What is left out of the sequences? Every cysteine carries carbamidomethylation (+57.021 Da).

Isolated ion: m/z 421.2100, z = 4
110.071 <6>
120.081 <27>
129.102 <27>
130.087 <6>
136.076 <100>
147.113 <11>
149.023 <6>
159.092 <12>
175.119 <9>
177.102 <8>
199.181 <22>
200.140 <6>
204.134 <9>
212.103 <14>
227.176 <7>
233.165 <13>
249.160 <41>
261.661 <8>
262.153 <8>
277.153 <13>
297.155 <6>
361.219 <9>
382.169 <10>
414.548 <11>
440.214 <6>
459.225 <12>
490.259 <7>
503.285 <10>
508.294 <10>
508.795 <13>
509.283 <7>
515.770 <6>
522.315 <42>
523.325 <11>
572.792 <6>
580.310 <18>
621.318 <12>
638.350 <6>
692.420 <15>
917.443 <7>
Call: YLYPN[Deamidated]IDKDHAFGK
Certainty: 45%
Other candidates: YLYPNIDKDHAFGK as its M+1 isotope (confidence 45%)
Protein: Signal transducer and activator of transcription 1-alpha/beta (STAT1, P42224)
Position in protein: 666-679
Taxon: Homo sapiens
Matched peaks, assuming the first: 110.071 imm H, 120.081 imm F, 129.102 y1-H2O+, 130.087 y1-NH3+, 136.076 imm Y, 147.113 y1+, 204.134 y2+, 249.160 a2+, 277.153 b2+, 440.214 b3+, 459.225 y8++, 515.770 y9++, 917.443 y8+

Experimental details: The sample was sourced from Homo sapiens. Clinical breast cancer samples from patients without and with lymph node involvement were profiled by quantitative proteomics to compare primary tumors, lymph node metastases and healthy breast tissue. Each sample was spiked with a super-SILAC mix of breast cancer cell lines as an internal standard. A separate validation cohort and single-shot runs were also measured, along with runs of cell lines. Protein cleavage by trypsin. Fragmentation was done with HCD.